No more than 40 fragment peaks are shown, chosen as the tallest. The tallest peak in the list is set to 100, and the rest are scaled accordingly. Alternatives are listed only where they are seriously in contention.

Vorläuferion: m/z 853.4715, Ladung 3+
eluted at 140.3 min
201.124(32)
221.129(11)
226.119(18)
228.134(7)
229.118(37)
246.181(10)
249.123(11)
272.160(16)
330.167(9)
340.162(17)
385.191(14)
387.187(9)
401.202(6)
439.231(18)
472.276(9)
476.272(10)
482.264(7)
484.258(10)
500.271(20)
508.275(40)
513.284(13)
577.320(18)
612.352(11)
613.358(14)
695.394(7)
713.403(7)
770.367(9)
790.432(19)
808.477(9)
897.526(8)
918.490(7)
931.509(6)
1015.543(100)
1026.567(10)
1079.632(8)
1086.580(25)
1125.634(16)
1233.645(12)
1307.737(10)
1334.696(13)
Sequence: VETGIIKPGMVVTFAPQNVTTEVK
Match confidence: confident, 99%
PTMs: none | Molecular formula: C115H192N28O35S | Monoisotopic mass: 2557.3826 Da | Intensity explained: 87% | Cleavages seen: 16 of 23 | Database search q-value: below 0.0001 | Source protein: Elongation factor 1-alpha (eef-1A.1, P53013) | Organism: Caenorhabditis elegans | Measured neutral mass: 2557.393 Da | Stretches of unproven order: V1-E2, K7-M10, N18-V19, T21-E22, V23-K24
Marked peaks: 1015.543 is y9, 508.275 is y9++, 229.118 is b2, 201.124 is a2, 1086.580 is y10, 500.271 is b5, 790.432 is y7, 577.320 is y5, 439.231 is int(PQNV), 226.119 is int(PQ), 340.162 is int(PQN), 1125.634 is b11, 272.160 is int(TGI), 613.358 is b6, 385.191 is int(PGMV), 1334.696 is y12, 1233.645 is y11, 221.129 is int(TF-CO), 249.123 is int(TF), 246.181 is y2, 1307.737 is b13-H2O, 484.258 is int(PGMVV), 476.272 is y4, 1026.567 is b10, 472.276 is a5, 387.187 is b4, 330.167 is b3, 482.264 is b5-H2O, 918.490 is y8, 401.202 is int(ETGI)

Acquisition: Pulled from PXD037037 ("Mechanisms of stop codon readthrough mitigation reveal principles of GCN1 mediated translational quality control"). Species in the dataset: Caenorhabditis elegans and Homo sapiens. The protein sample was treated with trypsin for digestion. Fragmentation was carried out by HCD, with Q Exactive HF as the instrument.